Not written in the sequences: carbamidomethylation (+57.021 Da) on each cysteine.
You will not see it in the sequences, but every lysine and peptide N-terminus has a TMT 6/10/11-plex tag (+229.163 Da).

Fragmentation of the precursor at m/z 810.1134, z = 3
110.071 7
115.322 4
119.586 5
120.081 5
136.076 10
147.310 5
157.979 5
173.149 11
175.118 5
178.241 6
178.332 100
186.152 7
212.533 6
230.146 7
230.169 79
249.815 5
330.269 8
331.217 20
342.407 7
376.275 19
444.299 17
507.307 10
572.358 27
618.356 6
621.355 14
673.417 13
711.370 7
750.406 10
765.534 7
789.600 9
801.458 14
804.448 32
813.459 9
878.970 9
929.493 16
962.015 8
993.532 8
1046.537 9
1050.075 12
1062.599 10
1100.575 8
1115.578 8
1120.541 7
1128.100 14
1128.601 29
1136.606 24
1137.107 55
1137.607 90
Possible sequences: {"TLQTMQNFQKENMK": "confident, 99%"}
Modified residues: only the fixed ones; Calculated monoisotopic mass: 2427.3223 Da; Error: -1.6 ppm; Bonds covered: 11 of 13; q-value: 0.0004; Source protein: Charged multivesicular body protein 2b (CHMP2B, Q9UQN3); Species: Homo sapiens; Residues the ladder does not order: Q6-N7, Q9-K10
Assignments:
ion	m/z
imm(F)	120.081
tag ion	230.169
b1	331.217
y1	376.275
b2	444.299
y2	507.307
b3	572.358
y6++	618.356
y3	621.355
b4	673.417
y4	750.406
b5	804.448
b7	1046.537

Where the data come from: Source organism: Homo sapiens. The sample: material: cultured cells. Digest: trypsin. The spectra come from Orbitrap Fusion Lumos, and fragmentation was by HCD.